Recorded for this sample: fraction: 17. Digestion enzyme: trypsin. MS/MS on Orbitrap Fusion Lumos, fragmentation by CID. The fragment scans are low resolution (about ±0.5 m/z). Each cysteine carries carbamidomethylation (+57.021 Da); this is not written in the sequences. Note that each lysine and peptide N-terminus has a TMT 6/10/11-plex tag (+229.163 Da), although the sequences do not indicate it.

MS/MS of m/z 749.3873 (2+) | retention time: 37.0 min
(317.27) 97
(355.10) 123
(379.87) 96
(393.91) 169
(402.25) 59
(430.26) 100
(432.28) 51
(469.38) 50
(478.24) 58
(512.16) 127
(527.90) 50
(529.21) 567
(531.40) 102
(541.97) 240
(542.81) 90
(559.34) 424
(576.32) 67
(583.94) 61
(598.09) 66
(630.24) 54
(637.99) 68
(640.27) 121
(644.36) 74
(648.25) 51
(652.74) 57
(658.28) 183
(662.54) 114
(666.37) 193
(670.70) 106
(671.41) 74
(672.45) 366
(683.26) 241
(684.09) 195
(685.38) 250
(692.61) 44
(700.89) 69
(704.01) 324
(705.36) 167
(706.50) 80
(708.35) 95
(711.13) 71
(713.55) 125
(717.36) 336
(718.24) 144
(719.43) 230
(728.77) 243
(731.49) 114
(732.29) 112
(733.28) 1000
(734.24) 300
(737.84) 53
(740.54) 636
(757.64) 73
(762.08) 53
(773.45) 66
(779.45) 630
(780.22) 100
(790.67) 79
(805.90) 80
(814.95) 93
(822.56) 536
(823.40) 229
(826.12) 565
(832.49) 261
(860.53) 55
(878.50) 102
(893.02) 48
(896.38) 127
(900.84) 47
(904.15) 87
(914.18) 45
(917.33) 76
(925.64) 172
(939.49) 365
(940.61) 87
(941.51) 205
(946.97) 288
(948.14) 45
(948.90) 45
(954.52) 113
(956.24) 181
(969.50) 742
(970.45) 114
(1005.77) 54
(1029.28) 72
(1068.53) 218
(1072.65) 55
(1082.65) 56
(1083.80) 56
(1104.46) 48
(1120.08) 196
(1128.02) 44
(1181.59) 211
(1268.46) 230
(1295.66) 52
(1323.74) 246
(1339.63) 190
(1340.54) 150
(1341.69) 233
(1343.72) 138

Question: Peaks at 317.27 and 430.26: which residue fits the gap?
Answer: The two peaks differ by 112.99; this matches leucine or isoleucine (L/I), residue mass 113.08.

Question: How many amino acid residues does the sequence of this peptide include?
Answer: Residues: 10.

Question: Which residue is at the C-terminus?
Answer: Residue: arginine (R).

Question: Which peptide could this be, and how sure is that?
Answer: SLEICHPQER
Probability: 99%

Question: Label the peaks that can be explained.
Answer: y(3) (432.28), y(4) (529.21), y(5) (666.37), y(7) (939.49), y(8) (1068.53), y(9) (1181.59), b(1) (317.27), b(2) (430.26), b(3) (559.34), b(4) (672.45), b(5) (832.49), b(6) (969.50), b(9) (1323.74), b(9)(2+) (662.54), a(2) (402.25), a(3) (531.40), a(4) (644.36), a(6) (941.51), a(9) (1295.66), parent-H2O(2+) (740.54), y(7) iso1 (940.61), b(6) iso1 (970.45)

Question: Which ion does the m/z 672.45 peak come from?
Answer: m/z 672.45 is labelled b(4), which refers to the first 4 residues (SLEI), charge 1+.

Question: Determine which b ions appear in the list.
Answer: b1, b2, b3, b4, b5, b6 and b9.

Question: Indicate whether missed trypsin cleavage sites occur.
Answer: No missed cleavages.

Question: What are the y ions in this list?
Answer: y3, y4, y5, y7, y8 and y9.